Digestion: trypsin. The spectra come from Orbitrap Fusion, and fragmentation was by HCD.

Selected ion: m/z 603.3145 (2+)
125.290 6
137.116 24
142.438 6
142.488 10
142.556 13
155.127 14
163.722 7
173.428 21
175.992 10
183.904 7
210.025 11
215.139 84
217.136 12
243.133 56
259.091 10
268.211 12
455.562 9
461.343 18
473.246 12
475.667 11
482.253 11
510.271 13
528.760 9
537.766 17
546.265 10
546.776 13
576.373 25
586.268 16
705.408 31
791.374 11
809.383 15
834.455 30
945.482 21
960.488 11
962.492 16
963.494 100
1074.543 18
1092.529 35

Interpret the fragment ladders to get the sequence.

Converting the precursor at m/z 603.3145 (2+) to neutral mass gives 1204.614 Da.

The y series is read from the C-terminus and starts from water plus a proton (19.018):
y1 155.127: +136.109 = K(+8.01)
y2 268.211: +113.084 = L/I
y ion 461.343: +193.132 = residues not identified by this step
y ion 576.373: +115.030 = D
y ion 705.408: +129.035 = E
y ion 834.455: +129.047 = E
y ion 963.494: +129.039 = E
y ion 1092.529: +129.035 = E
Spacing between the final y ion and MH+: 113.09 = L/I

Together the steps give LEEEED(193.132 Da)LK(+8.01), with each open stretch written as its mass. Each L may be isoleucine.

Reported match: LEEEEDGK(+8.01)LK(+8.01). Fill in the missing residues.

GK(+8.01) weighs 193.131, for the gap of 193.132.
Calculated mass 1204.616 Da; observed 1204.614 Da.

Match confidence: 99%
Fragment ions: 155.127 -> y1 +K(+8.01), 268.211 -> y2 +L, 461.343 -> y4 +GK(+8.01), 576.373 -> y5 +D, 705.408 -> y6 +E, 834.455 -> y7 +E, 963.494 -> y8 +E, 482.253 -> y8++, 1092.529 -> y9 +E, 546.776 -> y9++, 243.133 -> b2 +LE, 137.116 -> y1-H2O, 945.482 -> y8-H2O, 473.246 -> y8-H2O++, 1074.543 -> y9-H2O, 537.766 -> y9-H2O++, 215.139 -> a2, 259.091 -> int. EE